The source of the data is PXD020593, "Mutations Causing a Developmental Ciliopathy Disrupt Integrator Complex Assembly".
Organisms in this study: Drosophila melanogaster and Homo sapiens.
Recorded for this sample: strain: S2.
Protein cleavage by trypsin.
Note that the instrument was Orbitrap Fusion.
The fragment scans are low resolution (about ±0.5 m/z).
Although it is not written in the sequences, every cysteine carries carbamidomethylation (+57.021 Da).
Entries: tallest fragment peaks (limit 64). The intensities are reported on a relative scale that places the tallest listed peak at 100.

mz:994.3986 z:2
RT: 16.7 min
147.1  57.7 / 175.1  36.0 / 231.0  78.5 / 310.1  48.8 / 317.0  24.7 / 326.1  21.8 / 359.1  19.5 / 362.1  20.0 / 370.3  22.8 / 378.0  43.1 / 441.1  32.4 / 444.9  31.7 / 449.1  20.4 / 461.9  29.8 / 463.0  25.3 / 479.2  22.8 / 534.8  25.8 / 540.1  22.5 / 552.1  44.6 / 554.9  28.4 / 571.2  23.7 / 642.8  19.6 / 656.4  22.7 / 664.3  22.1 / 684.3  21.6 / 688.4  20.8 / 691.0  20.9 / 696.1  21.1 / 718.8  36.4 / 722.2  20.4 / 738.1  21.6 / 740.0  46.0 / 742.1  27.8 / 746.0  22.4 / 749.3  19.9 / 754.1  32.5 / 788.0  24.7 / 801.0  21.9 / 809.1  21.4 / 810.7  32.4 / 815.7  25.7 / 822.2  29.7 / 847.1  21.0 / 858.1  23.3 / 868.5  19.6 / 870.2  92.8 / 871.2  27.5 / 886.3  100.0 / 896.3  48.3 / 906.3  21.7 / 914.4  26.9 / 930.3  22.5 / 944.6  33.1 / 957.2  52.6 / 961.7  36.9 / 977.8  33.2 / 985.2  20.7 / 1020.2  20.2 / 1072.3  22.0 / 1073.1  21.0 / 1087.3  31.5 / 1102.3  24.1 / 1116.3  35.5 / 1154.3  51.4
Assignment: TEMTQYM(ox)NSPSM(ox)NMYK (0.65); TEMTQYM(ox)NSPSMNM(ox)YK (0.15); TEM(ox)TQYMNSPSM(ox)NMYK (0.05); TEM(ox)TQYM(ox)NSPSMNMYK (0.05)
Neutral mass: 1986.783 Da
What each peak is (top candidate): 147.1 is y1, 310.1 is y2, 441.1 is y3, 886.3 is y7, 1087.3 is y9, 231.0 is b2, 362.1 is b3, 1102.3 is b9, 985.2 is prec-H2O^2